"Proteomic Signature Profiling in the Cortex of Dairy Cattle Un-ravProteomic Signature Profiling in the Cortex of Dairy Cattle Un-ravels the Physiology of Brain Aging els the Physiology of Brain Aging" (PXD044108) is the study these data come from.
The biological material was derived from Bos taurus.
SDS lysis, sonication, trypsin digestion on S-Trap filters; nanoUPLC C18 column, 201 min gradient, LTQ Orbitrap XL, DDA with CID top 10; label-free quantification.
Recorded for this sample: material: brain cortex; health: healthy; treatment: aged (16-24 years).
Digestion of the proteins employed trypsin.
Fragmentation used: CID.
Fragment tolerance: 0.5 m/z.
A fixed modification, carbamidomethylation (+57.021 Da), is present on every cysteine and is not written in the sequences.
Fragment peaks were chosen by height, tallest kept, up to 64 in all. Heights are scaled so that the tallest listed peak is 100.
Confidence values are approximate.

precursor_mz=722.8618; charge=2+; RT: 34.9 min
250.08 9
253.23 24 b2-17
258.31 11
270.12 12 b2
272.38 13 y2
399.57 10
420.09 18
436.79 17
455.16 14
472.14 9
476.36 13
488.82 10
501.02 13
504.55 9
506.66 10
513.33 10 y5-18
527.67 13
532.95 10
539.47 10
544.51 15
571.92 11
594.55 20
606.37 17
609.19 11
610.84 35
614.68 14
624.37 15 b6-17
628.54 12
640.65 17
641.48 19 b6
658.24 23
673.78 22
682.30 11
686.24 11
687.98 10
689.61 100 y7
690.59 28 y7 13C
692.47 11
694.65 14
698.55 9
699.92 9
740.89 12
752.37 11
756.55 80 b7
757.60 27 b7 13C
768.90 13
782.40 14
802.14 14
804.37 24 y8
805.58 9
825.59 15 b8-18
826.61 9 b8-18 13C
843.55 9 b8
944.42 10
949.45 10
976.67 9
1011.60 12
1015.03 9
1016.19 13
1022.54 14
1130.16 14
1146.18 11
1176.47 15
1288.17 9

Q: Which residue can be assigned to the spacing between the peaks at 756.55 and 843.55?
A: The difference is 87.00, which corresponds to serine (S), residue mass 87.03.

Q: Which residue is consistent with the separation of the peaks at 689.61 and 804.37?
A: The separation is 114.76, consistent with aspartate (D) at residue mass 115.03.

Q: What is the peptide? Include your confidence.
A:
- IRDAANDSASTAPR (near certain)

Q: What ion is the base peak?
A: m/z 689.61 corresponds to y7, i.e. the last 7 residues (SASTAPR), charge 1+.